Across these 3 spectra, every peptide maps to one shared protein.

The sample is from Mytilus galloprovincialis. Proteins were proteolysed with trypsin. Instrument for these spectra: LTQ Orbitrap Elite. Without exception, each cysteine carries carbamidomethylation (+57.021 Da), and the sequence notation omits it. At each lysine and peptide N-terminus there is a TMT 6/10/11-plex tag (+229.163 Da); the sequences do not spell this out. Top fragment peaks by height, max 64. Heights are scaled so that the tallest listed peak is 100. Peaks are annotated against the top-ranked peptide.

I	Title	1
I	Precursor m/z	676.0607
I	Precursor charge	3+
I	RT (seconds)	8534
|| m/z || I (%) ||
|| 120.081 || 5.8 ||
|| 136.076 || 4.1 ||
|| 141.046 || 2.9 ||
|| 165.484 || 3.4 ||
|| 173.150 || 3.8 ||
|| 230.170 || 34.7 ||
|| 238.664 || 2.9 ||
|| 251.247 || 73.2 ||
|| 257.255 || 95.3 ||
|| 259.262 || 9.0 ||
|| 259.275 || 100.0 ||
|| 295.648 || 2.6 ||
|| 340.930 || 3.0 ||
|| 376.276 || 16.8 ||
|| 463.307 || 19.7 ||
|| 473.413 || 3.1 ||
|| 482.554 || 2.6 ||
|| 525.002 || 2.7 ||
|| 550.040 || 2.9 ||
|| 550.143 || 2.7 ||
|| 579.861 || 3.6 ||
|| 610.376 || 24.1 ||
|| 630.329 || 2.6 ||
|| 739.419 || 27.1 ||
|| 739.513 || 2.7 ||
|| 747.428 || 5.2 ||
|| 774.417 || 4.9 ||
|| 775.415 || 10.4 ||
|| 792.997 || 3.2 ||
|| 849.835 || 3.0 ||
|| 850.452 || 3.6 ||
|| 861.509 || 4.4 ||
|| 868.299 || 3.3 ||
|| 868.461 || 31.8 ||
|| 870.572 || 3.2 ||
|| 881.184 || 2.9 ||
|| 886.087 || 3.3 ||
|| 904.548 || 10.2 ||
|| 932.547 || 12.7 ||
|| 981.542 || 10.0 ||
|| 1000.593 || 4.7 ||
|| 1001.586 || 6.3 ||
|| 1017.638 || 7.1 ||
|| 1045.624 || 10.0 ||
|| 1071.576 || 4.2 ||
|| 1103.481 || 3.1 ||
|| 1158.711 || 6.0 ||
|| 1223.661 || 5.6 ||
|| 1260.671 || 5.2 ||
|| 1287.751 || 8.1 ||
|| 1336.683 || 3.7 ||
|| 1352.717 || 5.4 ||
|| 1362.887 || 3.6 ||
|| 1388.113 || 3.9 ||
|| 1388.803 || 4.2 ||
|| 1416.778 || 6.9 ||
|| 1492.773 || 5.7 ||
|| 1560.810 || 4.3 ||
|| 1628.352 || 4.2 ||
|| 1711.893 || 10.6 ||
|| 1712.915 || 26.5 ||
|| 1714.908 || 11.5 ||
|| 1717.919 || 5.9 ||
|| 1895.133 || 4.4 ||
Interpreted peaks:
120.081 → F immonium
230.170 → cleaved tag
376.276 → y1
463.307 → y2
579.861 → b6^2+
610.376 → y3
739.419 → y4
850.452 → y5-H2O
868.461 → y5
904.548 → a4
932.547 → b4
981.542 → y6
1017.638 → a5
1045.624 → b5
1158.711 → b6
1223.661 → y8
1287.751 → b7
1352.717 → y9
1388.803 → a8
1416.778 → b8
Hits:
1. SKEEILEEFSK, 99%

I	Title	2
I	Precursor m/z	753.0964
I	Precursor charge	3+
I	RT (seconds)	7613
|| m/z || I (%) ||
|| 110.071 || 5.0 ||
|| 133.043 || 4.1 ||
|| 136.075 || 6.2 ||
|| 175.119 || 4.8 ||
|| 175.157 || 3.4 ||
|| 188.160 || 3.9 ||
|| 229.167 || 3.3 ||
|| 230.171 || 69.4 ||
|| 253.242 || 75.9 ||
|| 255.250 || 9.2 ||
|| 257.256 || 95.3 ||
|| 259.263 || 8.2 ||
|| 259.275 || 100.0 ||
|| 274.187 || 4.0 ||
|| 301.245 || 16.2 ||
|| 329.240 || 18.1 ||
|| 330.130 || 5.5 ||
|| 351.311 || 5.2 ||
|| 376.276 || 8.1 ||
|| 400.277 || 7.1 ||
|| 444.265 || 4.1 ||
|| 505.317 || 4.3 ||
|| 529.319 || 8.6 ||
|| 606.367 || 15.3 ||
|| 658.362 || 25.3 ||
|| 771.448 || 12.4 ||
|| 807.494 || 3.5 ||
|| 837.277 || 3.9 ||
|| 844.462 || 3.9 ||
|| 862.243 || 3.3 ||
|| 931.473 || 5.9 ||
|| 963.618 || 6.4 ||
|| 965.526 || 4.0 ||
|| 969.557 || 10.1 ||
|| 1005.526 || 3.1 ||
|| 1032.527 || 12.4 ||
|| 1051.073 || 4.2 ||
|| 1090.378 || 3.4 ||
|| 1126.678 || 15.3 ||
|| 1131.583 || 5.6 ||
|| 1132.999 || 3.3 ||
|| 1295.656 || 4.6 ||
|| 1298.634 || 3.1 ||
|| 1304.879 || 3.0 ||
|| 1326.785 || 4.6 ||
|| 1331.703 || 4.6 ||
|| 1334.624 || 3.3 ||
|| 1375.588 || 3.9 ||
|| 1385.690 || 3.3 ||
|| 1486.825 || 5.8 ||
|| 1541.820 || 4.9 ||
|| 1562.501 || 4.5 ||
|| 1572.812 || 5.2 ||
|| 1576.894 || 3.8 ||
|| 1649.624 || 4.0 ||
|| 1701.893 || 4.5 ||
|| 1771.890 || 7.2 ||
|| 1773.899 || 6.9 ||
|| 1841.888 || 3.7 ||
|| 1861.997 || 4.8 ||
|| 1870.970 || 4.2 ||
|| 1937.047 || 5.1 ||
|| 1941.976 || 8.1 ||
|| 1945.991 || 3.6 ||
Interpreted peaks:
133.043 → C(cam) immonium
136.075 → Y immonium
230.171 → cleaved tag
301.245 → a1
329.240 → b1
330.130 → int. AEE
376.276 → y1
400.277 → b2
505.317 → y2
529.319 → b3
606.367 → y3
658.362 → b4
771.448 → b5
931.473 → b6
963.618 → y4
1032.527 → b7
1126.678 → y5
1131.583 → b8
1486.825 → y8
Hits:
1. VAEELCTVYKTEK, 99%

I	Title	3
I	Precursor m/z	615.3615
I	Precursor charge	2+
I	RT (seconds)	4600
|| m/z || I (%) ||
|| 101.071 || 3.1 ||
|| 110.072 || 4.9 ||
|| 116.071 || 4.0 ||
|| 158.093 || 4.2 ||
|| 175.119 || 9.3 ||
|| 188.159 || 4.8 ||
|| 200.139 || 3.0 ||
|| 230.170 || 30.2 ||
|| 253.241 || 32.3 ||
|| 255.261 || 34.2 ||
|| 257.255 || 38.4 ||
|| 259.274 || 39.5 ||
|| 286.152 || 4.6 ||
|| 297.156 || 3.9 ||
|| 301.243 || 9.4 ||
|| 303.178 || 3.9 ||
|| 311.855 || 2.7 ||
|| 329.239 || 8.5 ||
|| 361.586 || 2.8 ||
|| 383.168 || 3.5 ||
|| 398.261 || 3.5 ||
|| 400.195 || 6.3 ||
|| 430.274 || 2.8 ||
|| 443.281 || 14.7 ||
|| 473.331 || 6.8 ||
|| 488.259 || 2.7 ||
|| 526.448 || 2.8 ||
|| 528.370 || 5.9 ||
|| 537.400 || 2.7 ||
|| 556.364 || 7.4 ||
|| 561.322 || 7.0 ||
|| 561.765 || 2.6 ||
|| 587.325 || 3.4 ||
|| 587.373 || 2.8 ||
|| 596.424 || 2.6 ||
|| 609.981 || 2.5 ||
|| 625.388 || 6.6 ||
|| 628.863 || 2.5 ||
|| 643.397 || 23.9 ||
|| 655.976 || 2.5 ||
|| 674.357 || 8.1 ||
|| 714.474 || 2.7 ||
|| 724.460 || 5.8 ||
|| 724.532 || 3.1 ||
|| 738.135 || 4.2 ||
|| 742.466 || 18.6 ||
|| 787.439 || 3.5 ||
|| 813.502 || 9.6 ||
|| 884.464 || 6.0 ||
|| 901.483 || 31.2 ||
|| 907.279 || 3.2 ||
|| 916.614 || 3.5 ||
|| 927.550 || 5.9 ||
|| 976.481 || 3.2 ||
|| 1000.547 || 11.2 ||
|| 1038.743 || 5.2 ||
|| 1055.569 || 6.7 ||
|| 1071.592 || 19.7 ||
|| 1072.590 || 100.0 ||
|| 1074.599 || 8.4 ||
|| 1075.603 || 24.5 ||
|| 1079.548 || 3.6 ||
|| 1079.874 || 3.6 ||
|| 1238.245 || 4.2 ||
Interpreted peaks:
101.071 → Q immonium
158.093 → y1-NH3
175.119 → y1
230.170 → cleaved tag
286.152 → y2-NH3
301.243 → a1
303.178 → y2
329.239 → b1
400.195 → y3-NH3
443.281 → b2
488.259 → y4
528.370 → a3
556.364 → b3
587.325 → y5
625.388 → b4-H2O
643.397 → b4
674.357 → y6
714.474 → a5
724.460 → b5-H2O
742.466 → b5
787.439 → y7
813.502 → b6
884.464 → y8-NH3
901.483 → y8
927.550 → b7
Hits:
1. VNISVANQR, 99%

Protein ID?
Heterogeneous nuclear ribonucleoprotein R (MGAL_10B033442, A0A8B6EPK5).

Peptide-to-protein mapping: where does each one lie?
VAEELCTVYKTEK (36-48), VNISVANQR (231-239), SKEEILEEFSK (250-260).

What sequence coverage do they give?
Together they cover 33 out of 605 residues (5%).